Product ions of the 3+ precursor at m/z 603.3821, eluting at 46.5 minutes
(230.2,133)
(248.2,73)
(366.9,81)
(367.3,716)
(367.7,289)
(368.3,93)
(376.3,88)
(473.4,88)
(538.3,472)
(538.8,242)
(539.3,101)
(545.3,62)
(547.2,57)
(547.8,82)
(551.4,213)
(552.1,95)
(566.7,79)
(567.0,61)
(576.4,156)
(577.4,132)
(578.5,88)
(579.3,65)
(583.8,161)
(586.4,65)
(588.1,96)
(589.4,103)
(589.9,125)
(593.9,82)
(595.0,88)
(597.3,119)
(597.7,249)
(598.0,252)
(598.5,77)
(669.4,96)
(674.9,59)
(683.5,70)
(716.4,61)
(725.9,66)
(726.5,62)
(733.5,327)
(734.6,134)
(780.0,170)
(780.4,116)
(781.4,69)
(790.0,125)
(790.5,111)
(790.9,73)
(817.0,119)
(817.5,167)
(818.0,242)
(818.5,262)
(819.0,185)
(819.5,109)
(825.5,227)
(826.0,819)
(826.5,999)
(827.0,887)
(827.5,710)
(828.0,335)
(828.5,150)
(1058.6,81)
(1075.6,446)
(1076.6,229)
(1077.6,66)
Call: (tmt)-GRQYLLDK(tmt)K(tmt), highly likely, 95%
PTMs: a TMT 6/10/11-plex tag on the N-terminus, a TMT 6/10/11-plex tag on K8 and a TMT 6/10/11-plex tag on K9; Chemical formula: C74[13C]12H145N18[15N]3O20; Calculated mass: 1807.1288 Da; Matched intensity: 17%; Observed mass: 1807.124 Da; Residues the ladder does not order: G1-R2, Q3-Y4, L5-D7
Matched peaks: 1075.6: b7, 733.5: y2, 367.7: b4²⁺, 597.7: p-H2O³⁺, 538.8: b7²⁺, 1076.6: b7 iso1, 734.6: y2 iso1, 376.3: y1, 683.5: y7²⁺

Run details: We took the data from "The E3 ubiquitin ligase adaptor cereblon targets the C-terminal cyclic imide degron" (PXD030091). The study covers Homo sapiens and Bos taurus. Sample conditions: material: eye lens; extract: tryptic peptides, high-pH reversed-phase fraction; fraction: 4. The digest was prepared with trypsin. Fragmentation: CID; instrument: Orbitrap Fusion Lumos. Expect fragment mass errors of up to 0.5 m/z.